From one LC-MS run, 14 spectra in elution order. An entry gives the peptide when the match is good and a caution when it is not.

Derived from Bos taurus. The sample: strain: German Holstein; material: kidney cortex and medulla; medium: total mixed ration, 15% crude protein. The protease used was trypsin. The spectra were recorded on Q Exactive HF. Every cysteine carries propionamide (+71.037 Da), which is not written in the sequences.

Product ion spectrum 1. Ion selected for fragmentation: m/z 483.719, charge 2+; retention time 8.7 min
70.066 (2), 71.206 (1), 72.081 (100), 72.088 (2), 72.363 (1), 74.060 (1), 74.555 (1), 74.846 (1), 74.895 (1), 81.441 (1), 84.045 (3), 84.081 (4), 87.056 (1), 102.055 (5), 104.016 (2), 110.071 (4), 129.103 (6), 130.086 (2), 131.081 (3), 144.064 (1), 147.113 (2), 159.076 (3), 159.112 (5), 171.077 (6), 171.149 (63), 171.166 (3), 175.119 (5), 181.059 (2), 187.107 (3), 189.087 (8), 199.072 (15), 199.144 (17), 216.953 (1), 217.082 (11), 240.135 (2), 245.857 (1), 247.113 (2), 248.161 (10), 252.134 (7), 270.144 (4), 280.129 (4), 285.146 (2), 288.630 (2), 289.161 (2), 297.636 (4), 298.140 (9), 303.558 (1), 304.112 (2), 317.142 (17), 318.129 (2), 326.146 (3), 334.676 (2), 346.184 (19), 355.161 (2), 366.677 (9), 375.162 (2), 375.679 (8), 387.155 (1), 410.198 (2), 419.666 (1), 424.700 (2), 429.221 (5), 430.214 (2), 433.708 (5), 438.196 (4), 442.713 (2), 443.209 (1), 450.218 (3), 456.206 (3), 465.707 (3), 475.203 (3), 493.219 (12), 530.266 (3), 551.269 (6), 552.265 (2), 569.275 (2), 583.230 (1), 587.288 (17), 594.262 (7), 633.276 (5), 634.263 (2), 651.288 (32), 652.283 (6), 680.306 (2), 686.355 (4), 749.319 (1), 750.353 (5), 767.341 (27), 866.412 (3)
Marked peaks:
y1 175.119
y2 289.161
y3 346.184
y4 493.219
y4^2 247.113
y5 594.262
y5^2 297.636
y6 651.288
y6^2 326.146
y7 750.353
y7^2 375.679
b2 217.082
y4-CH4SO 429.221
y5-CH4SO 530.266
y5-H2O^2 288.630
y6-CH4SO 587.288
y6-H2O 633.276
y6-NH3 634.263
y6-H2O^2 317.142
y7-CH4SO 686.355
y7-H2O^2 366.677
y8-H2O^2 410.198
b2-H2O 199.072
b3-H2O 298.140
b4-H2O 355.161
b5-H2O 456.206
a1 102.055
a2 189.087
prec-NH3^2 475.203
internal-GT-CO 131.081
internal-GT 159.076
internal-SV-CO 159.112
internal-SV 187.107
V immonium 72.081
T immonium 74.060
E-H2O immonium 84.045
N immonium 87.056
First choice: ESVGTM[Oxidation]GNR, probability 0.99
Chemical formula: C36H63N13O16S | Monoisotopic mass: 965.4236 Da | Precursor neutral mass: 965.423 Da

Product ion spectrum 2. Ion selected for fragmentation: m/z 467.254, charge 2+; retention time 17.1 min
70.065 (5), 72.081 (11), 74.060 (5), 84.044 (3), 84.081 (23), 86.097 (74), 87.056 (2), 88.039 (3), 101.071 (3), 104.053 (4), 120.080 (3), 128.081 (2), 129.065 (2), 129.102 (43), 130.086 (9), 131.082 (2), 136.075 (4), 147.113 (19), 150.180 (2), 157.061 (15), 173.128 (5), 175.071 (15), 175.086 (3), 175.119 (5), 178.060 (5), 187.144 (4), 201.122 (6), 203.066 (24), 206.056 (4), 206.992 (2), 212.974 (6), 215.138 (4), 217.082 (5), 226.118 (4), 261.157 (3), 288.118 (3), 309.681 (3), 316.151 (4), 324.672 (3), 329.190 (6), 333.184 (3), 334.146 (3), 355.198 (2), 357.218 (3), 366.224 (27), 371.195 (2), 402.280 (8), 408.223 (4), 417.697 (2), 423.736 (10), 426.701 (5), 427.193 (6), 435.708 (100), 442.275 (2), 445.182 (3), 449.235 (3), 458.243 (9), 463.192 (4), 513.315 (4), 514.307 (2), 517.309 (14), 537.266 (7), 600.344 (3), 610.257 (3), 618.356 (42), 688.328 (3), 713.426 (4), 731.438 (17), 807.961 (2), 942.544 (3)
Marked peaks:
y1 147.113
y3 402.280
y4 517.309
y5 618.356
y5^2 309.681
y6 731.438
y6^2 366.224
y7^2 423.736
b2 203.066
b3 316.151
b6 688.328
y1-H2O 129.102
y1-NH3 130.086
y5-H2O 600.344
y6-H2O 713.426
y6-H2O^2 357.218
a2 175.071
prec-H2O^2 458.243
internal-LT-CO 187.144
internal-LT 215.138
internal-TD 217.082
V immonium 72.081
T immonium 74.060
K-NH3 immonium 84.081
L/I immonium 86.097
D immonium 88.039
First choice: SDLTDRVK, probability 0.99
Chemical formula: C38H68N12O15 | Monoisotopic mass: 932.4927 Da | Precursor neutral mass: 932.493 Da

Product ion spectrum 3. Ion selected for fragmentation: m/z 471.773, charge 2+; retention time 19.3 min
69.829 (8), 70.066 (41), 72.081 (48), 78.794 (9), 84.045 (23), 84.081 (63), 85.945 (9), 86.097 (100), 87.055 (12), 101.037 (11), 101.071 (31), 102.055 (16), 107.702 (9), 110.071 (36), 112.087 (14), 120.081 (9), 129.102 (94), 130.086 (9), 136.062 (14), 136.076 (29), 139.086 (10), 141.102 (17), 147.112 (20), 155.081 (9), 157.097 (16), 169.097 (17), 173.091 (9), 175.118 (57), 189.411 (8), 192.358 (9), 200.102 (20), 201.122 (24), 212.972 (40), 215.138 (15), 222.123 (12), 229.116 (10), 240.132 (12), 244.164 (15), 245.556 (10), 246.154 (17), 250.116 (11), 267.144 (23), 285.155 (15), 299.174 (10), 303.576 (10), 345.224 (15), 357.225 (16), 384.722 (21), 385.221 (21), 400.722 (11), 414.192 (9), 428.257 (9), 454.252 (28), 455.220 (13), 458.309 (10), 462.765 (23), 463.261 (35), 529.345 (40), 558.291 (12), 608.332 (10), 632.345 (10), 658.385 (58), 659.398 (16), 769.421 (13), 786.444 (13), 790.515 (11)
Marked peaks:
y1 175.118
y2 246.154
y3 345.224
y4 458.309
y5 529.345
y6 658.385
y7 786.444
b1 157.097
b2 285.155
b3 414.192
y7-NH3 769.421
b2-H2O 267.144
a1 129.102
prec-H2O^2 462.765
prec-NH3^2 463.261
V immonium 72.081
E-H2O immonium 84.045
K-NH3 immonium 84.081
L/I immonium 86.097
Q immonium 101.071
E immonium 102.055
R-NH3 immonium 112.087
First choice: [Formyl]-KQEALVAR, probability 0.90
Chemical formula: C40H71N13O13 | Monoisotopic mass: 941.5294 Da | Precursor neutral mass: 941.531 Da

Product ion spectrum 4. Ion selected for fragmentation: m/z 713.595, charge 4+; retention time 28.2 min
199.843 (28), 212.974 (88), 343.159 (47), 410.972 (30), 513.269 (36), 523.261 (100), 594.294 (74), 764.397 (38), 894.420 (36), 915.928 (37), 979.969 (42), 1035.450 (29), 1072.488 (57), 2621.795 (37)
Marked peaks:
y4 523.261
y5 594.294
y7 764.397
b21^2 1072.488
b20-NH3^2 1035.450
First choice: AVSAQAGHTAPM[Oxidation]RPSYSTQEGLAGYQR via the M+1 peak, probability 0.55
Precursor neutral mass: 2850.351 Da (M+1 peak)

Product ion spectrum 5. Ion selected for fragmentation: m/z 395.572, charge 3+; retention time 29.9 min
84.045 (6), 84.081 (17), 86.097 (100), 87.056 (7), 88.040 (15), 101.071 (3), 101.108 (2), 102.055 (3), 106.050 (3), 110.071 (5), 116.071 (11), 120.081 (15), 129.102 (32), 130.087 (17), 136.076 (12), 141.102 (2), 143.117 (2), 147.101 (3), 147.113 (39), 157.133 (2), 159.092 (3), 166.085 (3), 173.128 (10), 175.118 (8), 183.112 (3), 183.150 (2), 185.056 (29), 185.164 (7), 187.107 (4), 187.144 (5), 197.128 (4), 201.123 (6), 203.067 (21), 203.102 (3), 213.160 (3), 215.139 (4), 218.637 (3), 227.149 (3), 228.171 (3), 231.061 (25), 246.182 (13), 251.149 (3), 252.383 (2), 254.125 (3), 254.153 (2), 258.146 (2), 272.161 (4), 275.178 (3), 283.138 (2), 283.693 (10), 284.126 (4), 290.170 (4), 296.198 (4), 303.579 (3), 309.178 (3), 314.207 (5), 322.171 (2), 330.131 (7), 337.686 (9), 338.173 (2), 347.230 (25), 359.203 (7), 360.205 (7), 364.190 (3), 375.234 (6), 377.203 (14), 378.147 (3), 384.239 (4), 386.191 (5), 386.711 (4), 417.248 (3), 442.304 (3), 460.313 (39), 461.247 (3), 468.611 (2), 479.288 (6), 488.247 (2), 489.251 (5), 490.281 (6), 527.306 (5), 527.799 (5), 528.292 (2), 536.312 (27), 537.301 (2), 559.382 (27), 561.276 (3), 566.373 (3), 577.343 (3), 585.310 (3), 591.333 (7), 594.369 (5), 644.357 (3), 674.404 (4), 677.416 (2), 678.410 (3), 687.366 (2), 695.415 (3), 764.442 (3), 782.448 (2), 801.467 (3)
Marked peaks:
y1 147.113
y2 290.170
y3 377.203
y4 490.281
y5 591.333
y7 801.467
y8^2 479.288
y9^2 536.312
b3 384.239
b5 594.369
b6 695.415
y1-H2O 129.102
y1-NH3 130.087
y2-H2O 272.161
y9-H2O^2 527.306
y9-NH3^2 527.799
b5-NH3 577.343
b6-H2O 677.416
a5 566.373
K-NH3 immonium 84.081
L/I immonium 86.097
N immonium 87.056
K immonium 101.108
First choice: LNRPLTLSE[Methyl]K, probability 0.90
Chemical formula: C52H93N15O16 | Monoisotopic mass: 1183.6925 Da | Precursor neutral mass: 1183.694 Da

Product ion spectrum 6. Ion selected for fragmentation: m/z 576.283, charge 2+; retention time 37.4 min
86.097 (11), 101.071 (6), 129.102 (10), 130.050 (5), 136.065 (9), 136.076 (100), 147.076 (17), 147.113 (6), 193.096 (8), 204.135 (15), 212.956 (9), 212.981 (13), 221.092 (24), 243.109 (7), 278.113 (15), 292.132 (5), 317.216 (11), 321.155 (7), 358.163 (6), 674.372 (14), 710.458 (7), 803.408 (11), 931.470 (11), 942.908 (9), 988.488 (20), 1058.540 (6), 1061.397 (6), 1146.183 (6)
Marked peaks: no ion series assigned
First choice: unassigned
Precursor neutral mass: 1150.551 Da

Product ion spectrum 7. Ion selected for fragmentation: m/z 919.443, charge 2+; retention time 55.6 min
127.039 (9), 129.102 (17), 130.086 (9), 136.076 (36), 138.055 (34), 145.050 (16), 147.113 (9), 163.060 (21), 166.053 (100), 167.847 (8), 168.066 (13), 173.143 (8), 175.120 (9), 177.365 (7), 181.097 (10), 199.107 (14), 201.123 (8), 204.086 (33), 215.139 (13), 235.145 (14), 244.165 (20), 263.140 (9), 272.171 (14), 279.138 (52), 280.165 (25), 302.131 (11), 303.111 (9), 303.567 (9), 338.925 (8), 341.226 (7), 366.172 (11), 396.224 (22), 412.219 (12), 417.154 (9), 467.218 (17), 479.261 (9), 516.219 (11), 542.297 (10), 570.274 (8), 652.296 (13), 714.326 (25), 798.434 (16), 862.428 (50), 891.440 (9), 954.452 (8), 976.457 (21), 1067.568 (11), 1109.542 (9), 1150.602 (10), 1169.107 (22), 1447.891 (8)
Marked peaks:
y1 166.053
y2 279.138
y3 366.172
y4 467.218
y6 652.296
y8 862.428
b2 263.140
b8 976.457
y2-CH4SO 215.139
y8-CH4SO 798.434
b5-H2O 542.297
a2 235.145
internal-QPLG 396.224
internal-PTVN 412.219
internal-NCQ 417.154
internal-PTVNCQ 714.326
Y immonium 136.076
First choice: VYPTVNCQPLGQTSLM[Oxidation], probability 0.90
Chemical formula: C79H128N20O26S2 | Monoisotopic mass: 1836.8750 Da | Precursor neutral mass: 1836.871 Da

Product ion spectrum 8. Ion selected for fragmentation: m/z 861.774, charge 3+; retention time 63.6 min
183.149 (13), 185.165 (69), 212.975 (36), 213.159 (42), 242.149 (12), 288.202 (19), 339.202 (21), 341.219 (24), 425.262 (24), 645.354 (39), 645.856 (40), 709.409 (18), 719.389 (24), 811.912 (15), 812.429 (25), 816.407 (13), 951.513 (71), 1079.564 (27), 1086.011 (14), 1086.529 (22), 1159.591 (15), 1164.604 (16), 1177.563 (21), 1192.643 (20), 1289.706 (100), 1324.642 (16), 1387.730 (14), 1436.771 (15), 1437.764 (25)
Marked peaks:
y2 288.202
y3 425.262
y6 709.409
y9 951.513
y10 1079.564
y11 1192.643
y12 1289.706
y12^2 645.354
y13 1436.771
b2 213.159
b3 341.219
a2 185.165
internal-LQ 242.149
internal-PLQ 339.202
y12^2 iso1 645.856
y13 iso1 1437.764
First choice: VLQAGVM[Oxidation]DEWFPLQGGQGQVHLR via the M+2 peak, probability 0.75 / VLQAGVMDEW[Oxidation]FPLQGGQGQVHLR via the M+2 peak, probability 0.10
The peaks do not settle the modification site.
Precursor neutral mass: 2582.300 Da (M+2 peak)

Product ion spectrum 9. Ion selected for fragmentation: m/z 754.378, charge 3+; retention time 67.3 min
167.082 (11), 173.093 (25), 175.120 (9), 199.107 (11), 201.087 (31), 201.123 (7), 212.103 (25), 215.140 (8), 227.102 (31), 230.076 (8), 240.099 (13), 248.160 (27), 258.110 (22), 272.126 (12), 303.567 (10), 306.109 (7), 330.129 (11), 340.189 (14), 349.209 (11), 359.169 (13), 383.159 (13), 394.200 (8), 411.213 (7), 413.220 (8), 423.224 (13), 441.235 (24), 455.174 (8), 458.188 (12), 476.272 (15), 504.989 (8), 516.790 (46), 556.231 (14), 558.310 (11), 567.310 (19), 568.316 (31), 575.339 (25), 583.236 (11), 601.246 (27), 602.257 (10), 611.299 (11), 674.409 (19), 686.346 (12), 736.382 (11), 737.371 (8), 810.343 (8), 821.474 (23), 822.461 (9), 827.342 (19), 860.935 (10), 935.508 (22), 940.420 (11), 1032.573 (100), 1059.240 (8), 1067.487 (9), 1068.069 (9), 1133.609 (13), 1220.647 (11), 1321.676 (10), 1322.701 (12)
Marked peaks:
y2 248.160
y4 476.272
y5 575.339
y6 674.409
y7 821.474
y8 935.508
y9 1032.573
y9^2 516.790
y10 1133.609
y10^2 567.310
y11 1220.647
b2 201.087
b3 330.129
b4 458.188
b5 601.246
b7 827.342
b8 940.420
y5-NH3 558.310
b5-H2O 583.236
a2 173.093
internal-TP 199.107
internal-VT 201.123
internal-PN 212.103
internal-LT 215.140
internal-PE 227.102
internal-EQ-H2O 240.099
internal-EQ 258.110
internal-QE[Methyl] 272.126
internal-PEL 340.189
internal-PNF 359.169
internal-PELT 441.235
internal-PNFVVE 686.346
First choice: AEEQE[Methyl]PELTSTPNFVVEVTK, probability 0.90
Chemical formula: C99H157N23O37 | Monoisotopic mass: 2260.1111 Da | Precursor neutral mass: 2260.112 Da

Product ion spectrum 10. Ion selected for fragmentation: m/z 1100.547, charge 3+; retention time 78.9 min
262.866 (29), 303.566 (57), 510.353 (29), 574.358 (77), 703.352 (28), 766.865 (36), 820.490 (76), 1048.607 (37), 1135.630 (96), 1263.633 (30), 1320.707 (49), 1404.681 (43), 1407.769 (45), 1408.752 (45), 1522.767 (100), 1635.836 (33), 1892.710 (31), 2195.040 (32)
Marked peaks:
y5 574.358
y7 820.490
y9 1048.607
y10 1135.630
y12 1320.707
y13 1407.769
y14 1522.767
y15 1635.836
b7 703.352
b13 1404.681
b14^2 766.865
First choice: ITNAGM[Oxidation]VSDKELEQMLDSGQSEVFVSNILK via the M+1 peak, probability 0.90
Chemical formula: C140H232N36O51S2 | Monoisotopic mass: 3297.6109 Da | Precursor neutral mass: 3298.619 Da (M+1 peak)

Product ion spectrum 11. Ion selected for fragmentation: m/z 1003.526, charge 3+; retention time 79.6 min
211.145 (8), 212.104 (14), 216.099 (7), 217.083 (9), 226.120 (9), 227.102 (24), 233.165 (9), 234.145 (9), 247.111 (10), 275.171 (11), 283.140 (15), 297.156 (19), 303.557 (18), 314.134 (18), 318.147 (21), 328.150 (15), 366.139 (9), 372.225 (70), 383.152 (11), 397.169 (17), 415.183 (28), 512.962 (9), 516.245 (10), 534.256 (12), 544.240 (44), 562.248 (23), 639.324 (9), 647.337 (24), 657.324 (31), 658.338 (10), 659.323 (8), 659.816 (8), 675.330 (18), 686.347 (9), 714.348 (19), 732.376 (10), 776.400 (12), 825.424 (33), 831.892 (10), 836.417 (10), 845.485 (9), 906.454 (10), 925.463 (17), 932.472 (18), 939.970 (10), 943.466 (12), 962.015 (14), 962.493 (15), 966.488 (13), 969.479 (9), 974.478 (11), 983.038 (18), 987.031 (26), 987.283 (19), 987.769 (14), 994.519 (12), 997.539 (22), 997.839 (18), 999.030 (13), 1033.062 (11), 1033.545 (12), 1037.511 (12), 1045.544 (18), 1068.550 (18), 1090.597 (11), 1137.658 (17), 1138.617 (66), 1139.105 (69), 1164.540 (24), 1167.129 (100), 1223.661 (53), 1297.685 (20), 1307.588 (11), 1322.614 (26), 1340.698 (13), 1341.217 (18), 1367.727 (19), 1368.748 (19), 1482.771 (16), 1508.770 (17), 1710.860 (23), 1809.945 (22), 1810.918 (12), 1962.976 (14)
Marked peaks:
y3 275.171
y4 372.225
y9 825.424
y11 1068.550
y14 1367.727
y15 1482.771
y17 1710.860
y18 1809.945
y19^2 962.015
y20^2 997.539
y21^2 1033.062
y23^2 1138.617
y24^2 1167.129
y25^2 1223.661
y27^2 1340.698
b3 328.150
b4 415.183
b5 562.248
b6 675.330
b9 943.466
b13 1297.685
b4-H2O 397.169
b5-H2O 544.240
b6-H2O 657.324
b7-H2O 714.348
b15-NH3 1508.770
a5 534.256
a6 647.337
internal-PN 212.104
internal-ES 217.083
internal-GPA 226.120
internal-PE 227.102
internal-PNA 283.140
internal-PES 314.134
First choice: TPESFLGPNAALVDLDSLVSRPGPAMPGAK via the M+1 peak, probability 0.99
Chemical formula: C133H215N35O42S | Monoisotopic mass: 3006.5485 Da | Precursor neutral mass: 3007.556 Da (M+1 peak)

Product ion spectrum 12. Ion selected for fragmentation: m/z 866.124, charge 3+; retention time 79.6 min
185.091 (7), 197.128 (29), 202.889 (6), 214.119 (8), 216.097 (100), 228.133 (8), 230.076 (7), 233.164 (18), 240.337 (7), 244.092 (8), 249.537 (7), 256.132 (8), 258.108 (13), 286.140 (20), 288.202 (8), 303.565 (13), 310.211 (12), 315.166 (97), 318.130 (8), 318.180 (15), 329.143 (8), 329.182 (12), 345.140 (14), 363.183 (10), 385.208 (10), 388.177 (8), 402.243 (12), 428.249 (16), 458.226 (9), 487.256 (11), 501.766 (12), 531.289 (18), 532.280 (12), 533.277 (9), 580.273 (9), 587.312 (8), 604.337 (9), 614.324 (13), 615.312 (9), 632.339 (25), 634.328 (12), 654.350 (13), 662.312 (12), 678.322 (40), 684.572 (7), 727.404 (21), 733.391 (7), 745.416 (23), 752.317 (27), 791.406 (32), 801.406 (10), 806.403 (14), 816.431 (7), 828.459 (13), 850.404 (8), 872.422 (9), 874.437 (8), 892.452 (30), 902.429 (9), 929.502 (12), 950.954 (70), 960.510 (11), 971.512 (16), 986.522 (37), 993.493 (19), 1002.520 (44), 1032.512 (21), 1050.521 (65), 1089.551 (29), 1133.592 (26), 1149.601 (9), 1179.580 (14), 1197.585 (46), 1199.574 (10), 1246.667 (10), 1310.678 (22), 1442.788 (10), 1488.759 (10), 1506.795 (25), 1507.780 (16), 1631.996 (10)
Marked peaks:
y2 288.202
y3 402.243
y4 531.289
y5 678.322
y6 791.406
y7 892.452
y8 993.493
y9 1050.521
y10 1197.585
y11 1310.678
y13 1506.795
b2 216.097
b3 315.166
b4 428.249
b6 632.339
b7 745.416
b9 960.510
b10 1089.551
y6-CH4SO 727.404
y7-CH4SO 828.459
y7-H2O 874.437
y8-CH4SO 929.502
y9-CH4SO 986.522
y9-H2O 1032.512
y10-CH4SO 1133.592
y10-H2O 1179.580
y13-CH4SO 1442.788
b6-H2O 614.324
b6-NH3 615.312
internal-PV 197.128
internal-QV 228.133
internal-EN 244.092
internal-QE 258.108
internal-PVL 310.211
internal-IGF 318.180
internal-ISQ 329.182
internal-SQE 345.140
internal-ISQE 458.226
First choice: SQVIGFISQEPVLFGTTIM[Oxidation]ENIR via the M+1 peak, probability 0.99
Chemical formula: C116H187N29O36S | Monoisotopic mass: 2594.3414 Da | Precursor neutral mass: 2595.350 Da (M+1 peak)

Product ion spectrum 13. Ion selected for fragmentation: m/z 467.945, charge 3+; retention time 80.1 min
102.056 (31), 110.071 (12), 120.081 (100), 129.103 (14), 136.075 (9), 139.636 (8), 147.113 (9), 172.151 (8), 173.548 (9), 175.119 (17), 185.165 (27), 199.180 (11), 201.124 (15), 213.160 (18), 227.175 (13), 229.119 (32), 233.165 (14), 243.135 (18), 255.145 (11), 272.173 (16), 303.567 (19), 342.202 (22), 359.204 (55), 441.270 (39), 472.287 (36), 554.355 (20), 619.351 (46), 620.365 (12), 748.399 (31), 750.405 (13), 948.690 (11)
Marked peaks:
y1 175.119
y2 272.173
y3 359.204
y4 472.287
y5 619.351
y6 748.399
b2 213.160
b4 441.270
b5 554.355
y2-NH3 255.145
a2 185.165
internal-IS 201.124
internal-VE 229.119
internal-EL 243.135
internal-VEL 342.202
E immonium 102.056
F immonium 120.081
First choice: IVVELVEFISPR via the M+1 peak, probability 0.99
Chemical formula: C66H109N15O18 | Monoisotopic mass: 1399.8075 Da | Precursor neutral mass: 1400.813 Da (M+1 peak)

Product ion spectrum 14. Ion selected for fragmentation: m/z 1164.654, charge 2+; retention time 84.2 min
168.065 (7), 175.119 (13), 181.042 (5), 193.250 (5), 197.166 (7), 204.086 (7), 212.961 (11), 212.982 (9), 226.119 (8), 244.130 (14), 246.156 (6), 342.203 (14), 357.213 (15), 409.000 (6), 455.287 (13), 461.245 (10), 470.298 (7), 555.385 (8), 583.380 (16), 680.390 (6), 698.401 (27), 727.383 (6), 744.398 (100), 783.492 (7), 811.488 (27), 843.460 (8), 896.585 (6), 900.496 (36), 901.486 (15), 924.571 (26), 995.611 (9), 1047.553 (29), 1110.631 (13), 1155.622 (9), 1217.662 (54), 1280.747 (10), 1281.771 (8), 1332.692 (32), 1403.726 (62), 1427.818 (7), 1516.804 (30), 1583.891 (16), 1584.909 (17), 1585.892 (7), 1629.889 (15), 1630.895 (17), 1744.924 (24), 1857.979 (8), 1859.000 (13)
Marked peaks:
y1 175.119
y2 246.156
y4 461.245
y7 744.398
y8 843.460
y9 900.496
y10 1047.553
y12 1217.662
y13 1332.692
y14 1403.726
y15 1516.804
y16 1629.889
y17 1744.924
y18 1857.979
b2 244.130
b3 357.213
b4 470.298
b5 583.380
b6 698.401
b7 811.488
b8 924.571
b9 995.611
b10 1110.631
b12 1280.747
b13 1427.818
b15 1583.891
y7-NH3 727.383
b2-H2O 226.119
b6-H2O 680.390
a5 555.385
a7 783.492
a8 896.585
prec-NH3^2 1155.622
internal-DLL 342.203
internal-DLLL 455.287
y16 iso1 1630.895
First choice: KDLLLDLIADGLFGVPSVNTAR via the M+1 peak, probability 0.99
Chemical formula: C105H175N27O32 | Monoisotopic mass: 2326.2896 Da | Precursor neutral mass: 2327.293 Da (M+1 peak)